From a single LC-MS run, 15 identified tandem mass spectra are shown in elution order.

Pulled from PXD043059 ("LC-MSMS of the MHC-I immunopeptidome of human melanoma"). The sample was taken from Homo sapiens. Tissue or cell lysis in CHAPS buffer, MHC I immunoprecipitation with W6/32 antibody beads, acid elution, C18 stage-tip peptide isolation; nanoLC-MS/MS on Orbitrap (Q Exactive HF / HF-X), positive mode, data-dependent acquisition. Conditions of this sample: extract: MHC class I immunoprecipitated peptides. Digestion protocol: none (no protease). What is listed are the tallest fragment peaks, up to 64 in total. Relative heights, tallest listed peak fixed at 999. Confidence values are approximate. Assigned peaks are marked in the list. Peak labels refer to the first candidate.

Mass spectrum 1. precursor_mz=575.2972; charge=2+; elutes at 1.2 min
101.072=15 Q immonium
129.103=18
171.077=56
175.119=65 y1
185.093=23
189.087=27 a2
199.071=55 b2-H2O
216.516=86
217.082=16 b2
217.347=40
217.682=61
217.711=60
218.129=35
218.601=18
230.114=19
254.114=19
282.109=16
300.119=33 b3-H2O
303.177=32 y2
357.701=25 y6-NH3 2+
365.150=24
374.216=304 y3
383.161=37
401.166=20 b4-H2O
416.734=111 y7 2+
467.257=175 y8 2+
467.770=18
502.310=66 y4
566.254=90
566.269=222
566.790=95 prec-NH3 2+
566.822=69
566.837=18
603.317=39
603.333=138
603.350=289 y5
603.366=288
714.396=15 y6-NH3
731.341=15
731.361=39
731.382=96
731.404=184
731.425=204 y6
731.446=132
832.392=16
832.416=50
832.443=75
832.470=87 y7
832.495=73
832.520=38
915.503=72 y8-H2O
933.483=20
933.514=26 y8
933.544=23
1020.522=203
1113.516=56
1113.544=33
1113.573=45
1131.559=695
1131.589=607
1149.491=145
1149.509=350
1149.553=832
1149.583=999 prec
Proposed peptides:
1. ESTTQTKAQR	99%
Molecular formula: C45H80N16O19 | From protein: Spectrin beta chain, non-erythrocytic 1 (SPTBN1, Q01082) | Organism: Homo sapiens | Stretches of unproven order: E1-S2

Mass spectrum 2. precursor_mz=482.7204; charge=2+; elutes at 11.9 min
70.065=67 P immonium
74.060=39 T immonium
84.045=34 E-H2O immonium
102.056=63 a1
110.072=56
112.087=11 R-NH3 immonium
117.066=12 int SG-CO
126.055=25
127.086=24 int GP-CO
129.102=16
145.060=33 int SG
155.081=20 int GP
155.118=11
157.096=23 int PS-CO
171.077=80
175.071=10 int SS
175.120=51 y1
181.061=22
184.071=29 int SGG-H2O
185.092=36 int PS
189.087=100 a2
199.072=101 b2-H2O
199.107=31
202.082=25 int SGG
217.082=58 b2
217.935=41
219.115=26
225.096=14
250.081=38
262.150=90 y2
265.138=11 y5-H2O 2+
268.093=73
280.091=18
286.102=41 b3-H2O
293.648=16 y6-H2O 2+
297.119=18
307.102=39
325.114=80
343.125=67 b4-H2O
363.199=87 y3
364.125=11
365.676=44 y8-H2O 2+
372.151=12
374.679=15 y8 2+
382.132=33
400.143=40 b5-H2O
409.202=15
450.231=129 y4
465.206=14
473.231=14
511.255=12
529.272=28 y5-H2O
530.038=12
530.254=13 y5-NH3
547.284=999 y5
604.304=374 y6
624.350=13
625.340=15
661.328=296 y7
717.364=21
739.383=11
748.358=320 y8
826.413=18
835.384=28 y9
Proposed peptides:
1. ESSGGPSTSR	99%
Molecular formula: C36H61N13O18 | From protein: General transcription and DNA repair factor IIH helicase/translocase subunit XPB (ERCC3, P19447) | Organism: Homo sapiens | Stretches of unproven order: none

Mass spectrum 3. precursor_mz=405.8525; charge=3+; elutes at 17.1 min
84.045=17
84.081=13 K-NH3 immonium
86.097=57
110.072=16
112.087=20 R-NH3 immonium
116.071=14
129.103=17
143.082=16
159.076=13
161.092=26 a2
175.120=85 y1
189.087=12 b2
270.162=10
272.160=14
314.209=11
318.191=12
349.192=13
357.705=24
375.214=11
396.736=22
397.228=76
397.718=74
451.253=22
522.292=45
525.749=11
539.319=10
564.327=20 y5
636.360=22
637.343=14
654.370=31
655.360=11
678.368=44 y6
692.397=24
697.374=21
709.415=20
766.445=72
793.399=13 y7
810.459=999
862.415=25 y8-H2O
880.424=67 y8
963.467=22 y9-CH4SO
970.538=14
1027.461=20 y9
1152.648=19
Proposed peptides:
1. TSM(+15.99)SDNGGFKR	90%
Molecular formula: C48H78N16O19S | From protein: U5 small nuclear ribonucleoprotein TSSC4 (TSSC4, Q9Y5U2) | Organism: Homo sapiens | Stretches of unproven order: T1-S2, G7-K10

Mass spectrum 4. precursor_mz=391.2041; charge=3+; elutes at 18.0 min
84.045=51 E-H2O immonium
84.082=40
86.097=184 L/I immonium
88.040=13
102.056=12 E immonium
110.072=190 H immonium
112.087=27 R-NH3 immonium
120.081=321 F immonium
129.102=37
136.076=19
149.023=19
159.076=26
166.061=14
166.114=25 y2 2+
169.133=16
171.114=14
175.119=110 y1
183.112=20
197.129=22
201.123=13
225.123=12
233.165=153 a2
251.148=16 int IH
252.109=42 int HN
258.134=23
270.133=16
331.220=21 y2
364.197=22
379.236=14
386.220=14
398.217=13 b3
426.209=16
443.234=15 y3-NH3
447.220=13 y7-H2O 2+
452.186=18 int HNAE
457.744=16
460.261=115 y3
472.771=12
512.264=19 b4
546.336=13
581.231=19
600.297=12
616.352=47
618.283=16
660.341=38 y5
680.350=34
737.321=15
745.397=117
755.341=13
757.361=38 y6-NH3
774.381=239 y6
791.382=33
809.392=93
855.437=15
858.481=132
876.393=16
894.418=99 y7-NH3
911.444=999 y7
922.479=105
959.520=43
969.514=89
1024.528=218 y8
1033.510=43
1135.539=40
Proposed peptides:
1. FIHNAEERR	99%
Molecular formula: C50H78N18O15 | From protein: mRNA decay activator protein ZFP36L1 (ZFP36L1, Q07352) | Organism: Homo sapiens | Stretches of unproven order: A5-E6

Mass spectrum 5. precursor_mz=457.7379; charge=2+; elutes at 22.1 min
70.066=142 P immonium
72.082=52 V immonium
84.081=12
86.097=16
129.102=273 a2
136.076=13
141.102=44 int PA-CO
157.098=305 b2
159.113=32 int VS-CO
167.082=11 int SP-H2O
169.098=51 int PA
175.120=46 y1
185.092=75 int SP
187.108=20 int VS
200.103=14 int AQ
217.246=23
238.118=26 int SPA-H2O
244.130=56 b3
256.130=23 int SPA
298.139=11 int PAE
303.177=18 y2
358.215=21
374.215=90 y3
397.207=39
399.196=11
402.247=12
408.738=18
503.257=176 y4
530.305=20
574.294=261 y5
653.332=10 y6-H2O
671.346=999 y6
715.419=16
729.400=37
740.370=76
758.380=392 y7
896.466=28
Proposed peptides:
1. GVSPAEAQR	99%
Molecular formula: C37H63N13O14 | From protein: Baculoviral IAP repeat-containing protein 7 (BIRC7, Q96CA5) | Organism: Homo sapiens | Stretches of unproven order: G1-V2

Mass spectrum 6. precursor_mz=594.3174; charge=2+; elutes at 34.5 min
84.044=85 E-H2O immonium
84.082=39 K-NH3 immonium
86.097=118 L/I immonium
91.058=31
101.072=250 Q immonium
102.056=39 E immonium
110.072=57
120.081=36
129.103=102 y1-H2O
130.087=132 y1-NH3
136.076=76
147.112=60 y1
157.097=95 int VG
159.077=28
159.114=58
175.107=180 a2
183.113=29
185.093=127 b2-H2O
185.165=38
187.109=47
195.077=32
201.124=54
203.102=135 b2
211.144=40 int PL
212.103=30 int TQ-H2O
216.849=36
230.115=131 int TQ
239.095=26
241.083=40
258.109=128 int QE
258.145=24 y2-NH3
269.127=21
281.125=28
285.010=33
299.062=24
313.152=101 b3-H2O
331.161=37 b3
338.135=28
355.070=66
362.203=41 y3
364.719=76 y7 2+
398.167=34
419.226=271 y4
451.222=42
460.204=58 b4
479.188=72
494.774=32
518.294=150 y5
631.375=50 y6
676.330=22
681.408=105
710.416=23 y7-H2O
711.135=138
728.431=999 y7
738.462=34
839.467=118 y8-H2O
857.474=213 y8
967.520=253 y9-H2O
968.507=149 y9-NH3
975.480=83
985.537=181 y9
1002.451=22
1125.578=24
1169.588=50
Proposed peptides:
1. TTQEPLVGSQK	99%
Molecular formula: C50H86N14O19 | From protein: HMG box transcription factor BBX (BBX, Q8WY36) | Organism: Homo sapiens | Stretches of unproven order: S9-Q10

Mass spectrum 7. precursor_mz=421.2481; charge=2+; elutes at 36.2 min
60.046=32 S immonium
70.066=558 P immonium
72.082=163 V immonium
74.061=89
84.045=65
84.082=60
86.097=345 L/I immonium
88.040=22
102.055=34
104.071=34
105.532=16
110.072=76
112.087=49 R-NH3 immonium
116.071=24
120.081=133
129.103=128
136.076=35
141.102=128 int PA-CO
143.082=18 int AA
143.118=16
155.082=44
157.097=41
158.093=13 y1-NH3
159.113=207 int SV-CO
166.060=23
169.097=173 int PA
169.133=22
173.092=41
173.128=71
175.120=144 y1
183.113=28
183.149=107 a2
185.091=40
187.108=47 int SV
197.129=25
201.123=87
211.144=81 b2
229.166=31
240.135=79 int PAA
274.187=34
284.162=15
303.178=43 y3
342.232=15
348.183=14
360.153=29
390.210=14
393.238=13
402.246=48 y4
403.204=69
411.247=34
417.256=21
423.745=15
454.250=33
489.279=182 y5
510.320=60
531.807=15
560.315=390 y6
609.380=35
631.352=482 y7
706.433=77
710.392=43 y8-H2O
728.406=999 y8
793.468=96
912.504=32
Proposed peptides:
1. LPAASVAGR	99%
Molecular formula: C36H64N12O11 | From protein: Disabled homolog 2-interacting protein (DAB2IP, Q5VWQ8) | Organism: Homo sapiens | Stretches of unproven order: A7-G8

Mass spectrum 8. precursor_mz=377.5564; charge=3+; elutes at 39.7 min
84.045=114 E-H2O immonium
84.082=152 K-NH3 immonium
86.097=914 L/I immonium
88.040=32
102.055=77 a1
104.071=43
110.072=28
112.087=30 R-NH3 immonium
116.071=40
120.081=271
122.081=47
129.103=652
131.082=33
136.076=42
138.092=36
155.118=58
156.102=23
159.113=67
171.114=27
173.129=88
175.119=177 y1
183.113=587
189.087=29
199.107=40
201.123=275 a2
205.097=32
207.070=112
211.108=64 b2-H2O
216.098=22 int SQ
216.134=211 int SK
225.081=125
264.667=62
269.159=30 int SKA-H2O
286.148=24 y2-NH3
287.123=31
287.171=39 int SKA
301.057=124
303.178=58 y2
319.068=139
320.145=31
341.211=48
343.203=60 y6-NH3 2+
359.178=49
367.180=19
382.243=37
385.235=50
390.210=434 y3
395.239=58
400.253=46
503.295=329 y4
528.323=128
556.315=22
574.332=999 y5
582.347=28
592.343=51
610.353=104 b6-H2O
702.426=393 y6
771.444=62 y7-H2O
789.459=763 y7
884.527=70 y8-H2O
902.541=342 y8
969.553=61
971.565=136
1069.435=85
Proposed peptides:
1. EVLSKALSQR	99%
Molecular formula: C48H87N15O16 | From protein: Growth arrest and DNA damage-inducible protein GADD45 alpha (GADD45A, P24522) | Organism: Homo sapiens | Stretches of unproven order: E1-V2

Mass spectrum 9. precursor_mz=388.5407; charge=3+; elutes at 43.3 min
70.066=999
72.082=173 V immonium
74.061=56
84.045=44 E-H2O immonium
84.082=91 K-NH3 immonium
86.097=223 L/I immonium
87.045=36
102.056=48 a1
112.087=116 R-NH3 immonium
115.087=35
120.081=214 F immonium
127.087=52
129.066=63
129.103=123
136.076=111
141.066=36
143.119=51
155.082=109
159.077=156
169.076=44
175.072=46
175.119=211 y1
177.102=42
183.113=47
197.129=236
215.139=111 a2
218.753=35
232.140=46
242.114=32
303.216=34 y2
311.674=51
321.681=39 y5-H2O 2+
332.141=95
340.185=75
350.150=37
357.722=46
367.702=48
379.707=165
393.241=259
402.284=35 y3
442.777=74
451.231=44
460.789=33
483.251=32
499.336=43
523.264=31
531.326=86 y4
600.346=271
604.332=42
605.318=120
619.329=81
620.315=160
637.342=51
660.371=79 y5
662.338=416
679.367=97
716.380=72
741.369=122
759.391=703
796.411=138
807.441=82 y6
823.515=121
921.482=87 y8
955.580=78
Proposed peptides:
1. EIGGFEEVKR	99%
Molecular formula: C51H82N14O17 | From protein: Sodium/myo-inositol cotransporter (SLC5A3, P53794) | Organism: Homo sapiens | Stretches of unproven order: E1-I2

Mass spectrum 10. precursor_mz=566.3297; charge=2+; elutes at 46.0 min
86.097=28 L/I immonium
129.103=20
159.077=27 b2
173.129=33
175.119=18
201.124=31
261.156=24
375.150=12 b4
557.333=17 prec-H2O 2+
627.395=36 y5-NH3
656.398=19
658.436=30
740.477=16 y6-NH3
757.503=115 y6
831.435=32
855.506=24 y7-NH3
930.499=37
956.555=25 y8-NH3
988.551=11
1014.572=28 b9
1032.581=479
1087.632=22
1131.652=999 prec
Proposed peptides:
1. SATDITLRRV	90%
Molecular formula: C47H86N16O16 | From protein: F-box/WD repeat-containing protein 11 (FBXW11, Q9UKB1) | Organism: Homo sapiens | Stretches of unproven order: S1-A2, T3-D4, I5-R9

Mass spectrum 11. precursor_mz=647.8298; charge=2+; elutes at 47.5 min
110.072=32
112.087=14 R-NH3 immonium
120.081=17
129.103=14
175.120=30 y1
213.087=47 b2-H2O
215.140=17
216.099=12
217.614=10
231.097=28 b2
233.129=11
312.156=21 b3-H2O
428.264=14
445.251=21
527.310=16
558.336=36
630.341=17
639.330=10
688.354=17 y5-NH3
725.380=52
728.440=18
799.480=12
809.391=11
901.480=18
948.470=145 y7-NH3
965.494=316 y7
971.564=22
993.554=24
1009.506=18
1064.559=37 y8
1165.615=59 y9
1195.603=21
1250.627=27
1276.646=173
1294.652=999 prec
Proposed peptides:
1. ETVPYWTRSR	90%
Molecular formula: C58H87N17O17 | From protein: Rac GTPase-activating protein 1 (RACGAP1, Q9H0H5) | Organism: Homo sapiens | Stretches of unproven order: P4-S9

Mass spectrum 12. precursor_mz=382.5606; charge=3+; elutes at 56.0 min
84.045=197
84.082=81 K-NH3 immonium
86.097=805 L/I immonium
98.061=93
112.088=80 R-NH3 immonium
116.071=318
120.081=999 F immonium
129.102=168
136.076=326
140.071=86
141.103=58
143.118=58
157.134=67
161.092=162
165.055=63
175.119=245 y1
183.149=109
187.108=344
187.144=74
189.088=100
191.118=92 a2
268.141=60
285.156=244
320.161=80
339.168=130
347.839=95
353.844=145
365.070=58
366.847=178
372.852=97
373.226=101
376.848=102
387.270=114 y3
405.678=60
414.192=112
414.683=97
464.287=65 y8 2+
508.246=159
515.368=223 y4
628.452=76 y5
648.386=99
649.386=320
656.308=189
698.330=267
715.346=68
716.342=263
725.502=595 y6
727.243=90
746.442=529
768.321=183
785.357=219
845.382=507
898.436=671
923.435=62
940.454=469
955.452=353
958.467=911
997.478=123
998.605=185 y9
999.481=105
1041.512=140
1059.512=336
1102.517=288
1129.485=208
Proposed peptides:
1. FASDPIKIVR	99%
Molecular formula: C53H88N14O14 | From protein: Ethanolamine-phosphate phospho-lyase (ETNPPL, Q8TBG4) | Organism: Homo sapiens | Stretches of unproven order: S3-D4, I8-V9

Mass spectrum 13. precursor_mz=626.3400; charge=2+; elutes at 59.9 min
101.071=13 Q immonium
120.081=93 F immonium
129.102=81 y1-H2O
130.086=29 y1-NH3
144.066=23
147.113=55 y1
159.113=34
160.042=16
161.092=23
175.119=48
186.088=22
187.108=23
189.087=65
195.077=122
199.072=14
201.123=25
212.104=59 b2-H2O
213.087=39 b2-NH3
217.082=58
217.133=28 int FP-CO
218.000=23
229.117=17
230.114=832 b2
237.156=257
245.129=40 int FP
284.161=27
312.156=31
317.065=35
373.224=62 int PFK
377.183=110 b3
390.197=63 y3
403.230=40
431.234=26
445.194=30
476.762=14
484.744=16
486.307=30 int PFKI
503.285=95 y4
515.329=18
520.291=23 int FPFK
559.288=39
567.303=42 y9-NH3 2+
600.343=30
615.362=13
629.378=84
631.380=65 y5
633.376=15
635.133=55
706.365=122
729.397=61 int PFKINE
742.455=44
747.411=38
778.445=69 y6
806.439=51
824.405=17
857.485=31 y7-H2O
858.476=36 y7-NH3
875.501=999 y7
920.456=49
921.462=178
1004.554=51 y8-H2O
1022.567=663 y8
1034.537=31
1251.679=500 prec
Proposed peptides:
1. TQFPFKINEK	99%
Molecular formula: C59H90N14O16 | From protein: Origin recognition complex subunit 3 (ORC3, Q9UBD5) | Organism: Homo sapiens | Stretches of unproven order: T1-Q2, N8-E9

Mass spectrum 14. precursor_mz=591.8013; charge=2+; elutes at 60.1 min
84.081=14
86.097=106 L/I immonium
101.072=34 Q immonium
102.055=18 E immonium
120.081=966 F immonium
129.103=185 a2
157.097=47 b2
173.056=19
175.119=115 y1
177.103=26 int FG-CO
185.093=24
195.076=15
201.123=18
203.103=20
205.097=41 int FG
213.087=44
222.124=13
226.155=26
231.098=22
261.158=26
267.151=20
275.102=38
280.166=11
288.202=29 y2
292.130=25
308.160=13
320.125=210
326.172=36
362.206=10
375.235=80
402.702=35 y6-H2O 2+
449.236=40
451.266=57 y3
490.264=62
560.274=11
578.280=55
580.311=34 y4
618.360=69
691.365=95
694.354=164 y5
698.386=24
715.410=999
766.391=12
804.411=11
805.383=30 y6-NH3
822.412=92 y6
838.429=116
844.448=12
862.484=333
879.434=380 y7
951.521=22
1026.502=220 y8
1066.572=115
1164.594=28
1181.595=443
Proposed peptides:
1. GVFGQNEYLR	99%
Molecular formula: C53H79N15O16 | From protein: Protein C1orf43 (C1orf43, Q9BWL3) | Organism: Homo sapiens | Stretches of unproven order: G1-V2

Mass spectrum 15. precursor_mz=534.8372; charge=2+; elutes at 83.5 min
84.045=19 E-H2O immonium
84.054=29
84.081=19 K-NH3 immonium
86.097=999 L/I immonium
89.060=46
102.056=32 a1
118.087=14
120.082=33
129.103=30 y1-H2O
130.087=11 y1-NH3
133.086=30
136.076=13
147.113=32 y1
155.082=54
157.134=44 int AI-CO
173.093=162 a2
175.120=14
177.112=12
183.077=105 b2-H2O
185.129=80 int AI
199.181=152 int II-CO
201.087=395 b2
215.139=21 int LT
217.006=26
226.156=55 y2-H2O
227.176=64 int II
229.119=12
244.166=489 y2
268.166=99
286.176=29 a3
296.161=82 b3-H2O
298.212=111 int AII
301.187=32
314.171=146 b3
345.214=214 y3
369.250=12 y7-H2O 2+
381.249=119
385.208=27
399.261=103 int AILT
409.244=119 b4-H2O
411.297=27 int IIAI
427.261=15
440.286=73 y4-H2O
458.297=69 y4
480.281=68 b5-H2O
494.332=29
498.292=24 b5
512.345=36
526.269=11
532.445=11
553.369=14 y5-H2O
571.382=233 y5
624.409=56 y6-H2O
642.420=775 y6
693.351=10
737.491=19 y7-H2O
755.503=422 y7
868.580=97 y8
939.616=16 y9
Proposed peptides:
1. EAIIAILTPK	99%
Molecular formula: C50H89N11O14 | From protein: Rho-related GTP-binding protein RhoQ (RHOQ, P17081) | Organism: Homo sapiens | Stretches of unproven order: none